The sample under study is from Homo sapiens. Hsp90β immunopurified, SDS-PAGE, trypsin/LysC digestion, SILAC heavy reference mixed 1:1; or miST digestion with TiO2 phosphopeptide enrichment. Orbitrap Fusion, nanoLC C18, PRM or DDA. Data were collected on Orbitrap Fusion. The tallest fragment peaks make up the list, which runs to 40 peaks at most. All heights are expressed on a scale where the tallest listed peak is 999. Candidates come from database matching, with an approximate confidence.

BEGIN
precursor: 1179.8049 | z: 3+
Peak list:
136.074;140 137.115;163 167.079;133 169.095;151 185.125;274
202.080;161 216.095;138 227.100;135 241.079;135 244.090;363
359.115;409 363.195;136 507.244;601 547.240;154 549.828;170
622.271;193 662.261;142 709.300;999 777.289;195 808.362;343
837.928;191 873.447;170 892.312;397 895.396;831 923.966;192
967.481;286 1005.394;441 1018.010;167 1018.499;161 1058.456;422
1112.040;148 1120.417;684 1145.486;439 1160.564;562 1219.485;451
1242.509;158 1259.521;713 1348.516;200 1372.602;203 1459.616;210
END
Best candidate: RSSSEDDDLDVES[Phospho]DFDDASINSYSVSDGSTSR (85%); alternatively RSSSEDDDLDVESDFDDAS[Phospho]INSYSVSDGSTSR (15%)
Localization is not certain.
PTMs: phosphorylation on S13 | Calculated mass: 3536.3860 Da | Mass error: +1.9 ppm | Explained intensity: 66% | Backbone bonds with an ion: 18 of 31 | Source protein: Chromodomain-helicase-DNA-binding protein 4 (CHD4, Q14839) | Position in protein: 307-338 | Precursor neutral mass: 3536.393 Da | Order not fixed by the main ion series: R1-E5, S13-S19, G28-S29, T30-R32
Assignments (top candidate):
y7	709.300
y9	895.396
y12	1259.521
b10	1120.417
y5	507.244
b11	1219.485
b9	1005.394
y11	1145.486
y10	1058.456
b8	892.312
y8	808.362
y13	1372.602
b12	1348.516
b7	777.289
y6	622.271
internal-NS	202.080
y12-17	1242.509
b5	547.240
b6	662.261
immonium Y	136.074
y3	363.195